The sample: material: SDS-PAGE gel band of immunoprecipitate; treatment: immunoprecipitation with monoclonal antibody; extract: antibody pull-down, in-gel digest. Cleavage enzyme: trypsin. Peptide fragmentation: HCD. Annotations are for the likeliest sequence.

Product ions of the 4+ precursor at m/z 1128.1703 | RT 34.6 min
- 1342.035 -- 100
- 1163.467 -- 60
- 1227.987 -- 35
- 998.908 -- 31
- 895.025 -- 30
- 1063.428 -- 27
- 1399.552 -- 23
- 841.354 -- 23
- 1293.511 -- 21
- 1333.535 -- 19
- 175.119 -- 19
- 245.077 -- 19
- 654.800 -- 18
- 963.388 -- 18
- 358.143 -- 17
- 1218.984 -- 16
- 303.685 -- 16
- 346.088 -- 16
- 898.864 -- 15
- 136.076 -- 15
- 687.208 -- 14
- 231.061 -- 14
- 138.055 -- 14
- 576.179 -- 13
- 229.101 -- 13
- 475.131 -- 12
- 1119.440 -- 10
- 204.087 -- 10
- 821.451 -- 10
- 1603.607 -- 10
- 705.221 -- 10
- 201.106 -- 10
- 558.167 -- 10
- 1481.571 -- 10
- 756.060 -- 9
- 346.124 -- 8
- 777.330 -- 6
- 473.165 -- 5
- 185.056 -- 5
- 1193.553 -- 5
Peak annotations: 175.119 [y1 +R] | 1193.553 [y9] | 654.800 [y10²⁺ +D] | 841.354 [y13²⁺ +EED] | 898.864 [y14²⁺ +D] | 963.388 [y15²⁺ +E] | 998.908 [y16²⁺ +A] | 1063.428 [y17²⁺ +E] | 1163.467 [y19²⁺ +AE] | 1227.987 [y20²⁺ +E] | 1293.511 [y21²⁺ +M] | 1342.035 [y22²⁺ +P] | 895.025 [y22³⁺] | 1399.552 [y23²⁺ +D] | 231.061 [b2 +DD] | 346.088 [b3 +D] | 475.131 [b4 +E] | 576.179 [b5 +T] | 705.221 [b6 +E] | 1119.440 [y18-NH3²⁺] | 1218.984 [y20-H2O²⁺] | 558.167 [b5-H2O] | 687.208 [b6-H2O] | 201.106 [int PM-CO] | 229.101 [int PM] | 245.077 [int DE] | 346.124 [int DET] | 358.143 [int PME] | 473.165 [int EDNN] | 136.076 [Imm-Y]
Suggested sequence: DDDETEEDNNQDEYDPMEAEEAEDEEDDRDEEEMTKR (0.99)
Elemental formula: C174H257N47O90S2
Mass error: +2.2 ppm
Share of listed intensity explained: 85%
Bond coverage: 18 of 36
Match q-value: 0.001
Protein match: Cell division cycle and apoptosis regulator protein 1 (CCAR1, Q8IX12)
Species: Homo sapiens
Neutral mass: 4508.652 Da
Residues whose order the peaks leave open: E7-Y14, A19-E20, E25-D27, R29-K36